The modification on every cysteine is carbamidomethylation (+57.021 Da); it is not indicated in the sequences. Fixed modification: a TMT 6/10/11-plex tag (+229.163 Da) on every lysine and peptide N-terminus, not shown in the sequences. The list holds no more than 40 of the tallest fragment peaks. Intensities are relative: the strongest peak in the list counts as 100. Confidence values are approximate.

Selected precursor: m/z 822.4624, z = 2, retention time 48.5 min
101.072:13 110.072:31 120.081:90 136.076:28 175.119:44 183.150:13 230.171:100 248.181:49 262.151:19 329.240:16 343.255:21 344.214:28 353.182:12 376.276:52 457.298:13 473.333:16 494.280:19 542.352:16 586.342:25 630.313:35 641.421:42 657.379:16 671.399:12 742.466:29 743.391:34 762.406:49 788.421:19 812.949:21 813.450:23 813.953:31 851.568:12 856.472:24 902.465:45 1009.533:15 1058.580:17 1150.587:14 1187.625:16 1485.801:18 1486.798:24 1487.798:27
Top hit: NLEAMNPPLFLR
Estimated confidence: very high
Modifications: only the fixed ones | Error: +2.1 ppm | Bond coverage: 7 of 11 | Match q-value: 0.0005 | Protein match: Ubiquitin conjugation factor E4 A (Ube4a, Q6P7A2) | Position in protein: 775-786 | Taxon: Rattus norvegicus | Neutral mass: 1642.910 Da | Order taken from the database: P7-L11
Peak annotations:
immonium F 120.081
y1 175.119
tag ion 230.171
b1 344.214
b2 457.298
y8^2 494.280
b3 586.342
b4 657.379
y6 742.466
b5 788.421
precursor-17^2 813.953
b6 902.465
y9 1058.580
y10 1187.625

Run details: The biological material was derived from Rattus norvegicus. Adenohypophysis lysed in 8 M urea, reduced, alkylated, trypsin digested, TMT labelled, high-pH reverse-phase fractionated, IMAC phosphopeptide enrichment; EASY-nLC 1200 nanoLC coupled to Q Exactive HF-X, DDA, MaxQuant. Conditions of this sample: material: adenohypophysis; multiplexed conditions: negative control and GnRH (gonadorelin) treated. Proteolysis was carried out with trypsin. Fragmentation | HCD.